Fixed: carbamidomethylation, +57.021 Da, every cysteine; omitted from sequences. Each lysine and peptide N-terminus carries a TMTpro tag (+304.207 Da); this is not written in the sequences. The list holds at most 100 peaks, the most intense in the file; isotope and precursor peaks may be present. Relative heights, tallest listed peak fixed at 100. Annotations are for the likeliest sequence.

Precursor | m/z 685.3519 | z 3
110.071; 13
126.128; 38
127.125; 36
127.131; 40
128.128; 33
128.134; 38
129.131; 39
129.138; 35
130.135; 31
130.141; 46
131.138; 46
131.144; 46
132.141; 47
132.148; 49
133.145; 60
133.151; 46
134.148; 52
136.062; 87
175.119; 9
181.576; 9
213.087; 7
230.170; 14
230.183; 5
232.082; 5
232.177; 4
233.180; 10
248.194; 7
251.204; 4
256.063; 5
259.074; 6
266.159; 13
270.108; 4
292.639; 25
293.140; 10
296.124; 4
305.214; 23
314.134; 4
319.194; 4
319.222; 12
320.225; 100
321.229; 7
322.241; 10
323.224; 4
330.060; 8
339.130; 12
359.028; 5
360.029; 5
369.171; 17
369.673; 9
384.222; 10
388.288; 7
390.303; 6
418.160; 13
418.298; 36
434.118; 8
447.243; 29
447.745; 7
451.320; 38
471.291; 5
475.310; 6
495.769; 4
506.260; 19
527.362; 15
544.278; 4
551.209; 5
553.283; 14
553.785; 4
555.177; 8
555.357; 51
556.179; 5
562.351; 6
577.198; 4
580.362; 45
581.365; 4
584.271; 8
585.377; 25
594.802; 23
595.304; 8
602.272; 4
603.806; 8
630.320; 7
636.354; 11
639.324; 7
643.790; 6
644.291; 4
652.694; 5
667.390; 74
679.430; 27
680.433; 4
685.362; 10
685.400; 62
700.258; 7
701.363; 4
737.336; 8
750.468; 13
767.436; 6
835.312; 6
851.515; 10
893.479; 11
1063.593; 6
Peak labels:
| m/z | ion |
|---|---|
| 451.320 | y1 +K |
| 580.362 | y2 +E |
| 679.430 | y3 +V |
| 750.468 | y4 +A |
| 851.515 | y5 +T |
| 1063.593 | y7 +PD |
| 418.298 | b1 +L |
| 555.357 | b2 +H |
| 767.436 | b4 +PD |
| 384.222 | b4²⁺ |
| 602.272 | b8²⁺ |
| 562.351 | y2-H2O |
| 701.363 | y11-H3PO4²⁺ |
| 893.479 | b6-H3PO4 |
| 447.243 | b6-H3PO4²⁺ |
| 495.769 | b7-H3PO4²⁺ |
| 553.283 | b8-H3PO4²⁺ |
| 603.806 | b9-H3PO4²⁺ |
| 643.790 | b9-H2O²⁺ |
| 639.324 | b10-H3PO4²⁺ |
| 390.303 | a1 |
| 527.362 | a2 |
| 652.694 | precursor-H3PO4³⁺ |
| 270.108 | internal PDG |
| 296.124 | internal PDT-H2O |
| 314.134 | internal PDT |
| 110.071 | immonium H |
| 305.214 | intact tag |
| 126.128 | tag reporter |
| 127.125 | tag reporter |
| 127.131 | tag reporter |
| 128.128 | tag reporter |
| 128.134 | tag reporter |
| 129.131 | tag reporter |
| 129.138 | tag reporter |
| 130.135 | tag reporter |
| 130.141 | tag reporter |
| 131.138 | tag reporter |
| 131.144 | tag reporter |
| 132.141 | tag reporter |
| 132.148 | tag reporter |
| 133.145 | tag reporter |
| 133.151 | tag reporter |
| 134.148 | tag reporter |
| 447.745 | b6-H3PO4²⁺ 13C |
| 553.785 | b8-H3PO4²⁺ 13C |
| 581.365 | y2 13C |
| 644.291 | b9-H2O²⁺ 13C |
| 680.433 | y3 13C |
Peptide candidates:
* LHPDGS(+79.97)PDTAVEK	very strong
PTMs: phosphorylation on S6 | Elemental formula: C74[13C]14H143N18[15N]4O31P | Precursor mass error: -1.9 ppm | Cleavages seen: 9 of 12 | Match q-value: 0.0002 | Observed mass: 2053.034 Da

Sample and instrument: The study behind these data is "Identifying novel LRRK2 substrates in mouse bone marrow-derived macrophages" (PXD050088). Source species: Mus musculus. Digestion of the proteins employed trypsin. MS instrument: Orbitrap Eclipse | fragmentation: HCD.